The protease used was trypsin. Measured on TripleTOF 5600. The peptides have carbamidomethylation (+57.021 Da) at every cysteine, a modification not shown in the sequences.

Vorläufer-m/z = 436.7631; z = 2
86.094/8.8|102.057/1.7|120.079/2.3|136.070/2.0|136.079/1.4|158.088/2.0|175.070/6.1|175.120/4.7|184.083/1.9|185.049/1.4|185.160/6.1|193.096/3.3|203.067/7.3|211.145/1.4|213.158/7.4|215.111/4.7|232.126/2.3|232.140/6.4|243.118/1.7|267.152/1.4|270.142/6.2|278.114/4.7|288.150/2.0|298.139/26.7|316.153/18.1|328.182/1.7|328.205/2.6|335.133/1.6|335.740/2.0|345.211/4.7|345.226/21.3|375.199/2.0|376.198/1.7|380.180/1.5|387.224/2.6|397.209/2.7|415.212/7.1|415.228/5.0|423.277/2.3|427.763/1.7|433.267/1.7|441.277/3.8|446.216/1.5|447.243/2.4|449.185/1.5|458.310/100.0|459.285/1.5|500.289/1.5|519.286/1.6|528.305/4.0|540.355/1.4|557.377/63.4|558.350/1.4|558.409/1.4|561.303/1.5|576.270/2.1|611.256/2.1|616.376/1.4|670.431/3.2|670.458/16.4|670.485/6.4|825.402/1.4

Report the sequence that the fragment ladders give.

Taking the precursor at m/z 436.7631 with its charge of 2+, we get a neutral mass of 871.512 Da.

y series from the C-terminal end, starting value H2O + H+ (19.018):
y1 175.120: +156.102 = R
y2 232.140: +57.020 = G
y3 345.226: +113.086 = L/I
y4 458.310: +113.084 = L/I
y5 557.377: +99.067 = V
y6 670.458: +113.081 = L/I
Spacing between the final y ion and MH+: 202.06 = a gap, perhaps A + M, or D + S

b ions in order from the N-terminus, measured from a proton (1.007):
b2 203.067: +202.060 = a gap, perhaps A + M, or D + S
b3 316.153: +113.086 = L/I
b4 415.212: +99.059 = V
b5 528.305: +113.093 = L/I
The last b ion falls 326.20 short of MH+ minus water, which corresponds to a gap of unknown composition

What the steps support is [202.060 Da]LVLLGR; they leave the rest open. I and L are not distinguished.

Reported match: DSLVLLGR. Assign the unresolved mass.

202.060 Da is DS, whose residues add up to 202.059.
Peptide mass: 871.513 Da (calculated).

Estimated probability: 99%
What each peak is: 175.120 -> y1 | 232.140 -> y2 | 345.226 -> y3 | 458.310 -> y4 | 557.377 -> y5 | 670.458 -> y6 | 335.740 -> y6 2+ | 203.067 -> b2 | 316.153 -> b3 | 415.212 -> b4 | 528.305 -> b5 | 215.111 -> y2-NH3 | 441.277 -> y4-NH3 | 540.355 -> y5-NH3 | 298.139 -> b3-H2O | 397.209 -> b4-H2O | 175.070 -> a2 | 387.224 -> a4 | 427.763 -> precursor-H2O 2+ | 213.158 -> internal LV | 86.094 -> immonium L/I